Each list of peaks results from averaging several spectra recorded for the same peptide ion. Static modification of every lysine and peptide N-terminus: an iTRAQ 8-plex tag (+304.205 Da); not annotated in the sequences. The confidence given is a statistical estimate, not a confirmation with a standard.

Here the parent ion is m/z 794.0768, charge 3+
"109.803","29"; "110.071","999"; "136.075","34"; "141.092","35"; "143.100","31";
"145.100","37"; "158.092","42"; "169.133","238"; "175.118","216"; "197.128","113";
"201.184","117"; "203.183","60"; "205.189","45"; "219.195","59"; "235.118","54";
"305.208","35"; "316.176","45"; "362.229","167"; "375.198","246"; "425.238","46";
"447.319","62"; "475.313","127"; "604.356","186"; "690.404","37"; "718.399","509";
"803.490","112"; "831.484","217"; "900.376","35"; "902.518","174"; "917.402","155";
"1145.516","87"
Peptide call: GLENLAHPVLDNAQNDAER
Chance of being right: 99%
Molecular formula: C93[13C]7H162N31[15N]O35
Monoisotopic mass: 2379.2086 Da
Intensity explained: 89%
Bonds covered: 10 of 18
Order not shown by the fragments: H7-V9, L10-D11, N12-D16, A17-E18
Ion assignments:
- immonium H, 110.071
- y(1)-NH3, 158.092
- internal PV-CO, 169.133
- y(1), 175.118
- internal PV, 197.128
- internal HP, 235.118
- tag ion, 305.208
- b(1), 362.229
- y(3), 375.198
- internal PVLD, 425.238
- a(2), 447.319
- b(2), 475.313
- b(3), 604.356
- a(4), 690.404
- b(4), 718.399
- a(5), 803.490
- b(5), 831.484
- y(8)-NH3, 900.376
- b(6), 902.518
- y(8), 917.402
- y(10), 1145.516

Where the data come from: Source species: Arabidopsis thaliana. Fragmentation mode: HCD.